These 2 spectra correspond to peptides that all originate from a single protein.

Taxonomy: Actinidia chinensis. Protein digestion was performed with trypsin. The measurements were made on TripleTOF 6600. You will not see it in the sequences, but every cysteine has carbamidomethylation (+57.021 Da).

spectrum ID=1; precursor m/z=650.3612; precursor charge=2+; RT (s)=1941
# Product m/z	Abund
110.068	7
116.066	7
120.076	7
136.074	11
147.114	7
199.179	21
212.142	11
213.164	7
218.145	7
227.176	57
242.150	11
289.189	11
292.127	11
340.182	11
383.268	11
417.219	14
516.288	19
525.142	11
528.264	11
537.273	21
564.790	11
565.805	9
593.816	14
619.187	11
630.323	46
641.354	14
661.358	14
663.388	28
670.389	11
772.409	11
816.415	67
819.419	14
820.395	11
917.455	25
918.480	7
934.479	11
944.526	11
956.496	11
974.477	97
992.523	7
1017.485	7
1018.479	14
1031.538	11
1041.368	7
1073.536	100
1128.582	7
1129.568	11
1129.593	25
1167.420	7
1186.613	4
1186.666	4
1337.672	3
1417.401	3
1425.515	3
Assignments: y4 = 417.219 | y5 = 516.288 | y6 = 630.323 | y7 = 816.415 | y8 = 917.455 | y9 = 974.477 | y10 = 1073.536 | y10^2 = 537.273 | y11 = 1186.613 | y11^2 = 593.816 | b2 = 227.176 | b4 = 383.268 | b6 = 670.389 | y10-18^2 = 528.264 | a2 = 199.179 | precursor-18^2 = 641.354
Candidates:
#1 ILVGTWNVGQGR, very high

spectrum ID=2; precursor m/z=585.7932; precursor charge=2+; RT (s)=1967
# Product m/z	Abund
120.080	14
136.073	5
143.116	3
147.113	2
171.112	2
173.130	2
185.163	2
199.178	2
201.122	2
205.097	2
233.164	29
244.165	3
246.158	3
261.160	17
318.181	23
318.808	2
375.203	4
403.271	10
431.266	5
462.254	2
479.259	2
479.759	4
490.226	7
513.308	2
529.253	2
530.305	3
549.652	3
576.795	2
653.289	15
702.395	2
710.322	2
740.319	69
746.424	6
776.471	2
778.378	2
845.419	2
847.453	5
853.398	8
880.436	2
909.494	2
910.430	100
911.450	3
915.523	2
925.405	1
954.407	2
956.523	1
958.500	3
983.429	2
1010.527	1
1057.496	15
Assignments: y2 = 246.158 | y3 = 375.203 | y4 = 490.226 | y5 = 653.289 | y6 = 740.319 | y7 = 853.398 | y8 = 910.430 | y9 = 1057.496 | y9^2 = 529.253 | b2 = 261.160 | b3 = 318.181 | b4 = 431.266 | b7-18 = 778.378 | a2 = 233.164 | a4 = 403.271 | precursor-18^2 = 576.795 | int. GI = 171.112 | int. IS-28 = 173.130 | int. IS = 201.122 | int. FG = 205.097 | imm. F = 120.080
Candidates:
#1 LFGISYDEAR, very high

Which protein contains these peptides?
Type I inositol polyphosphate 5-phosphatase (CEY00_Acc00370, A0A2R6S0H0).

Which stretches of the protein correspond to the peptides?
ILVGTWNVGQGR (567-578), LFGISYDEAR (788-797).

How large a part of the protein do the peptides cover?
2% (22 of 1129 residues).